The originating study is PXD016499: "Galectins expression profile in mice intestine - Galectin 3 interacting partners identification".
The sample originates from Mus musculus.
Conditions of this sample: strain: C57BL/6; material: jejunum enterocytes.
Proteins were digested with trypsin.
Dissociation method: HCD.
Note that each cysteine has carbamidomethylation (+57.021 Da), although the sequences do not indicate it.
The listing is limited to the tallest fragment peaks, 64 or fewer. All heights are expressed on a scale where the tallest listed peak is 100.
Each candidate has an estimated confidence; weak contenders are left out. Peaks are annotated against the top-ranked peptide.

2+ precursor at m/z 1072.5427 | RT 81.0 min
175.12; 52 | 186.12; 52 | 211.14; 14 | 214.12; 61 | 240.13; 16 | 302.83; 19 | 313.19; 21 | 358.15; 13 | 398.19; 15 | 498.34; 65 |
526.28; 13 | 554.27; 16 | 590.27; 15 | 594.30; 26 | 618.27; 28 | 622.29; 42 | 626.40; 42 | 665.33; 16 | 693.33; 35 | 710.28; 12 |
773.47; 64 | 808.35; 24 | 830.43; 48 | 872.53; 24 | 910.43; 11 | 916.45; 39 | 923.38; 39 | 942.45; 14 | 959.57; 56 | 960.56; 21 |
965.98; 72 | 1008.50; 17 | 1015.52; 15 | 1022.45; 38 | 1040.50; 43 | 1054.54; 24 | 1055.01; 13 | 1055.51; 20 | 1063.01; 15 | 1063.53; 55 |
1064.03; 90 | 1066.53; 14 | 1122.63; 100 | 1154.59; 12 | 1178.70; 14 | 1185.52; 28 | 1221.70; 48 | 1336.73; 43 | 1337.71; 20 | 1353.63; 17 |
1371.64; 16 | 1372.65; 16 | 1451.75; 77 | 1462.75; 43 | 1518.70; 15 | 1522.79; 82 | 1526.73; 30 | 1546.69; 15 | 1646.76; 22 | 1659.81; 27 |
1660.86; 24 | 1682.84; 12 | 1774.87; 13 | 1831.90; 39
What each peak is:
* 1122.63 = y10
* 1064.03 = precursor-NH3^2+
* 1522.79 = y14
* 1451.75 = y13
* 965.98 = y18^2+
* 498.34 = y4
* 773.47 = y7
* 214.12 = b2
* 959.57 = y9
* 1063.53 = precursor-H2O^2+
* 186.12 = a2
* 175.12 = y1
* 830.43 = y15^2+
* 1221.70 = y11
* 1336.73 = y12
* 622.29 = b6
* 626.40 = y6
* 916.45 = y17^2+
* 1831.90 = y17
* 923.38 = b9
* 1022.45 = b10
* 693.33 = b7
* 1185.52 = b11
* 594.30 = a6
* 808.35 = b8
* 872.53 = y8
* 1646.76 = b16
* 313.19 = b3
* 1353.63 = b13-H2O
* 1372.65 = b13 iso1
* 1371.64 = b13
* 1518.70 = b14
* 1015.52 = y19^2+
* 211.14 = internal PI
* 1774.87 = y16
Peptide candidates:
* NVVGDHADDVYSVFGAPILR (0.99)
Modifications: none
Theoretical neutral mass: 2143.0698 Da
Error: +0.5 ppm
Matched intensity: 73%
Bonds covered: 16 of 19
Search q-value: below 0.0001
Organism: Mus musculus